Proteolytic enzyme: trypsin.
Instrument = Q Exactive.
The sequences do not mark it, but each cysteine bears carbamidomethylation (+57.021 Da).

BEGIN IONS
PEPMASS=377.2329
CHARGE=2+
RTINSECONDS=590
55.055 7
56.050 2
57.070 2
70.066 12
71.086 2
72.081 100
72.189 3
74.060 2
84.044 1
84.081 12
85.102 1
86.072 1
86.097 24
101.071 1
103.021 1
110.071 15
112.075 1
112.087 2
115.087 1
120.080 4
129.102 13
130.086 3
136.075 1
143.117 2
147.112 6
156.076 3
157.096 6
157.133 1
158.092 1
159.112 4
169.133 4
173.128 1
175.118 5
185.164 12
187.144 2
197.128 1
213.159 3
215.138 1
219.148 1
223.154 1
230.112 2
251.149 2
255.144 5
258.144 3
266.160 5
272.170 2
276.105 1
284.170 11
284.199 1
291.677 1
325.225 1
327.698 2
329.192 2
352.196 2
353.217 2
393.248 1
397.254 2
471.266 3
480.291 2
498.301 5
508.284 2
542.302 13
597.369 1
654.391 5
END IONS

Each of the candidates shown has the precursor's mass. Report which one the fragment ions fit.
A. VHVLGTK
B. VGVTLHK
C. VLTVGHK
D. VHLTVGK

B

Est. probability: 99%
Fragment ions: 72.08 imm(V), 74.06 imm(T), 84.08 imm(K-NH3), 86.10 imm(L/I), 110.07 imm(H), 129.10 a_2, 130.09 y_1-NH3, 147.11 y_1, 157.10 b_2, 187.14 internal-TL-CO, 197.13 internal-TL-H2O, 215.14 internal-TL, 223.15 internal-LH-CO, 251.15 internal-LH, 258.14 internal-GVT, 266.16 y_2-H2O, 284.17 y_2, 327.70 y_6++, 352.20 internal-TLH, 397.25 y_3, 480.29 y_4-H2O, 498.30 y_4, 597.37 y_5, 654.39 y_6